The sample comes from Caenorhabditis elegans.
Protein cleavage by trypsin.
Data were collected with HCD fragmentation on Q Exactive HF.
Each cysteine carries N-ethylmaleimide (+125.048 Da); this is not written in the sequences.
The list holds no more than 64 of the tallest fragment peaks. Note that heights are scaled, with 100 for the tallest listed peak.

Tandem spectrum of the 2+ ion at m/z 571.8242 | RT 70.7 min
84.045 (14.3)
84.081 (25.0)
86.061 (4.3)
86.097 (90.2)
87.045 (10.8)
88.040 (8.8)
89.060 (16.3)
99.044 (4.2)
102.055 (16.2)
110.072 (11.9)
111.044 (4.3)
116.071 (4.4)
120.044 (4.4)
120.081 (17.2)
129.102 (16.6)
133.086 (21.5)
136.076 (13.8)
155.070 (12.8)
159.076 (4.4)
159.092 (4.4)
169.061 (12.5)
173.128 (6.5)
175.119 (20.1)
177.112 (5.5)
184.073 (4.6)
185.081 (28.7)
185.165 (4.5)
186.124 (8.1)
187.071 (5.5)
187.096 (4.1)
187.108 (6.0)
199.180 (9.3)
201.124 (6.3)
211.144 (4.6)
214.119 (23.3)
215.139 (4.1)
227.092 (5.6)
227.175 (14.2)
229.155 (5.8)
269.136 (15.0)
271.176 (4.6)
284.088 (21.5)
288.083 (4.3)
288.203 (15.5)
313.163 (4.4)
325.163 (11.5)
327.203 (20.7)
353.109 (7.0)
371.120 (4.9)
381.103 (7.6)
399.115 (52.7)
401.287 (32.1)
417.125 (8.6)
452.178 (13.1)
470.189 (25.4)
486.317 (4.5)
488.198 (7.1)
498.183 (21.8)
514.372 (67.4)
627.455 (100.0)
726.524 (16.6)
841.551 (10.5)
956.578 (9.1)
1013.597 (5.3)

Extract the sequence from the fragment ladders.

The precursor m/z of 571.8242 at charge 2+ translates to a neutral mass of 1141.634 Da.

y ions: C-terminus first, starting mass water plus a proton (19.018):
y1 175.119: +156.101 = R
y2 288.203: +113.084 = L/I
y3 401.287: +113.084 = L/I
y4 514.372: +113.085 = L/I
y5 627.455: +113.083 = L/I
y6 726.524: +99.069 = V
y7 841.551: +115.027 = D
y8 956.578: +115.027 = D
y9 1013.597: +57.019 = G
Remaining mass between the last y ion and MH+: 129.04 = E

Beginning at a proton (1.007), read the b ions from the N-terminus:
b 187.071: +186.064 = perhaps W, or A + D, or E + G (order unknown)
b 417.125: +230.054 = possibly D + D

The peptide in the match is EGDDVIIILR, at 1141.634 Da by calculation. Note that the steps do not separate L from I.

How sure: high, 99%
Annotation: immonium E-H2O = 84.05, immonium L/I = 86.10, immonium D = 88.04, a1 = 102.06, a2 = 159.08, b2-H2O = 169.06, y1 = 175.12, b2 = 187.07, int. II-CO = 199.18, int. II = 227.18, y2-NH3 = 271.18, b3-H2O = 284.09, int. GDD = 288.08, y2 = 288.20, b4-H2O = 399.12, y3 = 401.29, b4 = 417.13, b5-H2O = 498.18, y4 = 514.37, y5 = 627.46, y6 = 726.52, y7 = 841.55, y8 = 956.58, y9 = 1013.60